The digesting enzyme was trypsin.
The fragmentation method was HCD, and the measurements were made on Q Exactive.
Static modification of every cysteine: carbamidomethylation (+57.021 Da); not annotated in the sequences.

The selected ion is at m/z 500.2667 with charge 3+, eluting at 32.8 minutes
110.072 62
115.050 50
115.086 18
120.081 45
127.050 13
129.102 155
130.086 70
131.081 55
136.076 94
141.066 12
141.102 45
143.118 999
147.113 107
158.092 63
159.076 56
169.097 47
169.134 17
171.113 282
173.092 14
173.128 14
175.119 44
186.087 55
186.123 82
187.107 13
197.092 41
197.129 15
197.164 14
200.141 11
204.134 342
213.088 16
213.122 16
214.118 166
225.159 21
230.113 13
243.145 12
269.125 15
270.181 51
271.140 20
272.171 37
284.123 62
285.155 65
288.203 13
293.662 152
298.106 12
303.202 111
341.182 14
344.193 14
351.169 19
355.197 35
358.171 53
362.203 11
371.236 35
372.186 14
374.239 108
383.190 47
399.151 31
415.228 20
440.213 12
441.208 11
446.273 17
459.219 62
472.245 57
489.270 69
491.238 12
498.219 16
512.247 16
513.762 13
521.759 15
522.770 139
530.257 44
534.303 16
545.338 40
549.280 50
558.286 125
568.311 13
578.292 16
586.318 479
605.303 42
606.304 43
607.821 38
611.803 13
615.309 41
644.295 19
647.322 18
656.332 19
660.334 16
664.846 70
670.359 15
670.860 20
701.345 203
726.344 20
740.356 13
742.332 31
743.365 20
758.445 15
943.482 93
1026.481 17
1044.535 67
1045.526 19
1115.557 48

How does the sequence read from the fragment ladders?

The precursor m/z of 500.2667 at charge 3+ translates to a neutral mass of 1497.778 Da.

y ions: C-terminus first, starting mass water plus a proton (19.018):
y1 147.113: +128.095 = K
y2 204.134: +57.021 = G
y3 303.202: +99.068 = V
y4 374.239: +71.037 = A
y5 489.270: +115.031 = D
y6 586.318: +97.048 = P
y7 701.345: +115.027 = D
y(n) 943.482: +242.137 = a gap, perhaps E + L/I, or K + N
y(n) 1044.535: +101.053 = T
y(n) 1115.557: +71.022 = A
From the last y ion to the intact peptide (MH+): 383.23 = an unresolved gap

b series (read from the N-terminus; start 1.007, a proton):
b2 171.113: +170.106 = a gap, perhaps A + V, or G + L/I
b3 270.181: +99.068 = V

Given the precursor mass, the b ion at 270.181 and the y ion at 1115.557 break bonds that are 114.05 apart: N

Together the steps give [170.106 Da]VNAT[242.137 Da]DPDAVGK, with each open stretch written as its mass.

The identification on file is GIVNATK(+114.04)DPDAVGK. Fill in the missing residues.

170.106: GI, 170.106 by calculation
242.137: K(+114.04), 242.138 by calculation
The whole peptide comes to 1497.779 Da, against 1497.778 measured.

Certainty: 0.99
Peak labels:
- y1-H2O, 129.102
- y1-NH3, 130.086
- a2, 143.118
- y1, 147.113
- int. NA-CO, 158.092
- b2, 171.113
- int. AT, 173.092
- int. NA, 186.087
- y2-H2O, 186.123
- y2-NH3, 187.107
- y2, 204.134
- int. DP, 213.088
- int. VN, 214.118
- b3, 270.181
- int. PDA, 284.123
- int. VNA, 285.155
- y6²⁺, 293.662
- y3, 303.202
- int. TK(+114.04), 344.193
- int. K(+114.04)D, 358.171
- y4, 374.239
- int. PDAV, 383.190
- int. DPDA, 399.151
- int. ATK(+114.04), 415.228
- int. PDAVG, 440.213
- int. TK(+114.04)D-H2O, 441.208
- int. TK(+114.04)D, 459.219
- y8²⁺, 472.245
- y5, 489.270
- y9-H2O²⁺, 513.762
- y9²⁺, 522.770
- int. ATK(+114.04)D, 530.257
- y10-H2O²⁺, 549.280
- y10²⁺, 558.286
- y6-H2O, 568.311
- y6, 586.318
- y11-H2O²⁺, 606.304
- y11²⁺, 615.309
- y12-NH3²⁺, 656.332
- y12²⁺, 664.846
- y7, 701.345
- y8, 943.482
- y9, 1044.535
- y10, 1115.557